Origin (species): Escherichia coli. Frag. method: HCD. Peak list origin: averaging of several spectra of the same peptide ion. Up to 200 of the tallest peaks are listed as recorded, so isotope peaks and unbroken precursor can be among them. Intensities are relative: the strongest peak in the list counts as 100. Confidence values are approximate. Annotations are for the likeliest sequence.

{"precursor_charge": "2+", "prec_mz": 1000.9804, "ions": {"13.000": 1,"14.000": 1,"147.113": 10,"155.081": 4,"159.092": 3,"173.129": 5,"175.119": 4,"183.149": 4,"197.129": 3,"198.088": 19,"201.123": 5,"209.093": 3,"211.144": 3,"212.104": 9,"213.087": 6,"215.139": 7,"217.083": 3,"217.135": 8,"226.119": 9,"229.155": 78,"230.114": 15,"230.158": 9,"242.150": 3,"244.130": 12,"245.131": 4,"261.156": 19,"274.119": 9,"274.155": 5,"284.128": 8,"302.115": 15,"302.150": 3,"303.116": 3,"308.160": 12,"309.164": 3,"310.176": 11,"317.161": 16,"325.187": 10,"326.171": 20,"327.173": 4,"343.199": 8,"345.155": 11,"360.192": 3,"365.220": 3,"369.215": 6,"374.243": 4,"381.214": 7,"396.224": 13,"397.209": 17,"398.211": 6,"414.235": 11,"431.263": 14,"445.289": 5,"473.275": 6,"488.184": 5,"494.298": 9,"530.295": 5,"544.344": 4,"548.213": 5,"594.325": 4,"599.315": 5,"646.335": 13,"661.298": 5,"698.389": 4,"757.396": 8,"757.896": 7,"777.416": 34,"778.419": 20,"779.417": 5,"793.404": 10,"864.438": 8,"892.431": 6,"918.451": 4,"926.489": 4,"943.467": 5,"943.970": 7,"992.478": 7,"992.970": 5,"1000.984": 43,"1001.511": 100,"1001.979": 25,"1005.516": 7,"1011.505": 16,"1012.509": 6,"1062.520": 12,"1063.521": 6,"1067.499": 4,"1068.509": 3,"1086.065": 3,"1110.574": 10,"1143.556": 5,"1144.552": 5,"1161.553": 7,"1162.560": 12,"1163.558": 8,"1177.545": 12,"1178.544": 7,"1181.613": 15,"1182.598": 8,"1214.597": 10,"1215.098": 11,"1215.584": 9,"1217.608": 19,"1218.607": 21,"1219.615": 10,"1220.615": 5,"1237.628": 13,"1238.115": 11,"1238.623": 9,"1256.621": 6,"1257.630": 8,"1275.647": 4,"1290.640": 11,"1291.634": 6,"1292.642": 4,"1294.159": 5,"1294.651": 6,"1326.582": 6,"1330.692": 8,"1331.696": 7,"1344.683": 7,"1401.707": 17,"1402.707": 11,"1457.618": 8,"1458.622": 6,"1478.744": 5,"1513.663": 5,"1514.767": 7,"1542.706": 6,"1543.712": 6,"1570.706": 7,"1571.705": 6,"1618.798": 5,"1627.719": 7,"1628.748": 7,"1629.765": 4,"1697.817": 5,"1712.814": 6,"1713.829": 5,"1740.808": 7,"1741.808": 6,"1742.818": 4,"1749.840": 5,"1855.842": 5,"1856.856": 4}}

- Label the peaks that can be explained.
  147.113: y1
261.156: y2
374.243: y3
431.263: y4
544.344: y5
1237.628: y11
757.396: y13 2+
943.467: y16 2+
302.115: b2
488.184: b4
1067.499: b8
1326.582: b11
1457.618: b12
1570.706: b13
1627.719: b14
1740.808: b15
244.130: y2-NH3
414.235: y4-NH3
274.119: a2
345.155: a3
1542.706: a13
1712.814: a15
992.478: prec-NH3 2+
1000.984: prec 2+
302.150: int(MIG)
159.092: imm. W
245.131: y2-NH3 isotope
303.116: b2 isotope
757.896: y13 2+ isotope
943.970: y16 2+ isotope
992.970: prec-NH3 2+ isotope
1068.509: b8 isotope
1238.623: y11 isotope
1458.622: b12 isotope
1543.712: a13 isotope
1571.705: b13 isotope
1628.748: b14 isotope
1629.765: b14 2nd isotope
1713.829: a15 isotope
1741.808: b15 isotope
1742.818: b15 2nd isotope

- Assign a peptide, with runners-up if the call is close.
  DWADYLFRDGSMIGLNK
Match confidence: 99%

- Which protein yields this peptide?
  Ribonucleoside-diphosphate reductase 1 subunit beta (nrdB, P69924), residues 286 to 302.